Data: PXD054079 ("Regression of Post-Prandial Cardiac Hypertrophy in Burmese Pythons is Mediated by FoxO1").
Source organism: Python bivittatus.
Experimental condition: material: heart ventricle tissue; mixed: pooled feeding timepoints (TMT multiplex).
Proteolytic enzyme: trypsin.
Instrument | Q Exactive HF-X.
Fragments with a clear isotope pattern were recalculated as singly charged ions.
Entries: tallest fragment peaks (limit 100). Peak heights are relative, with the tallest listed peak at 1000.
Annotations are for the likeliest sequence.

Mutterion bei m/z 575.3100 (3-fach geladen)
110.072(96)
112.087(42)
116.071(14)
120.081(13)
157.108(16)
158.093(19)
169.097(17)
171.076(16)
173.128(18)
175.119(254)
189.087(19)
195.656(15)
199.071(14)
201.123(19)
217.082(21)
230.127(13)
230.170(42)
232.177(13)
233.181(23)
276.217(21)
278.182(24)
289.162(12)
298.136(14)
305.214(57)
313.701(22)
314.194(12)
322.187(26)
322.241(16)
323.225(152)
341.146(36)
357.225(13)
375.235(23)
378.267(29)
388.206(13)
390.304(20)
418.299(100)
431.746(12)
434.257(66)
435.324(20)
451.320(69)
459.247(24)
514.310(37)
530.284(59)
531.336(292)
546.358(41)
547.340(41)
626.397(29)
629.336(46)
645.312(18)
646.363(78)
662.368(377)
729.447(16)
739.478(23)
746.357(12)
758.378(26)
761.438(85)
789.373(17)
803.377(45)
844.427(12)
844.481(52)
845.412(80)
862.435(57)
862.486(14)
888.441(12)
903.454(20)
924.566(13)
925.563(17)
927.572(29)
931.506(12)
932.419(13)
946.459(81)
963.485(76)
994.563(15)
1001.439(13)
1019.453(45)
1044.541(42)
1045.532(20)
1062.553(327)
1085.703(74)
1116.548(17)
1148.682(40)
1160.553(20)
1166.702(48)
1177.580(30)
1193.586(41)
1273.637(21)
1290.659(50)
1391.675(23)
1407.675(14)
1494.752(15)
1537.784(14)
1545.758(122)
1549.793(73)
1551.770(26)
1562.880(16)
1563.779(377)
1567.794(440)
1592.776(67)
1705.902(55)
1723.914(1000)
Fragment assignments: 112.087 [imm R-NH3]; 157.108 [y1-H2O]; 158.093 [y1-NH3]; 175.119 [y1]; 305.214 [tag ion]; 314.194 [y2-NH3]; 357.225 [internal SIR]; 388.206 [y6++]; 434.257 [b1]; 514.310 [y4-NH3]; 531.336 [y4]; 547.340 [b2]; 629.336 [y5-NH3]; 646.363 [y5]; 662.368 [b3]; 758.378 [y6-NH3]; 761.438 [b4]; 844.427 [y7-H2O]; 844.481 [b5-H2O]; 845.412 [y7-NH3]; 862.435 [y7]; 862.486 [b5]; 931.506 [b6-H2O]; 946.459 [y8-NH3]; 963.485 [y8]; 1044.541 [y9-H2O]; 1045.532 [y9-NH3]; 1062.553 [y9]; 1160.553 [y10-NH3]; 1177.580 [y10]; 1193.586 [b8]; 1273.637 [y11-NH3]; 1290.659 [y11]; 1549.793 [b11]; 1723.914 [precursor]
Plausible peptides:
- [+304.2071]-ELDVTSEDSIRR (99%)
Formula: C65[13C]7H123N19[15N]2O27
Error: +0.5 ppm
Matched intensity: 56%
Bond coverage: 9 of 11
Protein: Retinol dehydrogenase 8-like (LOC103058237, A0A9F2R283)
Order not fixed by the main ion series: S9-R11